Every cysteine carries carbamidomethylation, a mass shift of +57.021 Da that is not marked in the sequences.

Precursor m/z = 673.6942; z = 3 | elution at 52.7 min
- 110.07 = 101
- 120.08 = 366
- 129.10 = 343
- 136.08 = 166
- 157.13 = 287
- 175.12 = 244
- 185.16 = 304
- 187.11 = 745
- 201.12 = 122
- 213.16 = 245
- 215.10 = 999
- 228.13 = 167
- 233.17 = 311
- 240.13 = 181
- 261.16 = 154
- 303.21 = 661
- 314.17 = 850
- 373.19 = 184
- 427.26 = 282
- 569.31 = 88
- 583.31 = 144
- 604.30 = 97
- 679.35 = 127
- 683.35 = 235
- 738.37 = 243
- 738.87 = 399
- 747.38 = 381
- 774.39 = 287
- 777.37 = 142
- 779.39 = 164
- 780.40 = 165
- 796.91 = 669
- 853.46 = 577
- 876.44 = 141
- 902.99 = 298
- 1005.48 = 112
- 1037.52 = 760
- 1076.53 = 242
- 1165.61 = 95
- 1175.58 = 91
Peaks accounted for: 215.10 [b2], 314.17 [b3], 1037.52 [y8], 187.11 [a2], 796.91 [y13(2+)], 303.21 [y2], 853.46 [y14(2+)], 738.87 [y12-NH3(2+)], 747.38 [y12(2+)], 120.08 [imm F], 185.16 [internal VI-CO], 902.99 [y15(2+)], 427.26 [b4], 213.16 [internal VI], 175.12 [y1], 738.37 [y12-H2O(2+)], 683.35 [y11(2+)], 228.13 [internal VQ], 583.31 [y9(2+)], 679.35 [y5], 1165.61 [y9], 569.31 [y14(3+)]
Possible peptides:
  DVVIVQAEKPNFFNDKR: 99%
Modified residues: none
Molecular formula: C91H143N25O27
Precursor mass error: +1.1 ppm
Intensity explained: 73%
Precursor neutral mass: 2018.061 Da
Stretches of unproven order: D1-V2, A7-E8, P10-F12, F13-D15

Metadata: The sample was taken from Homo sapiens. Precursors were fragmented using HCD.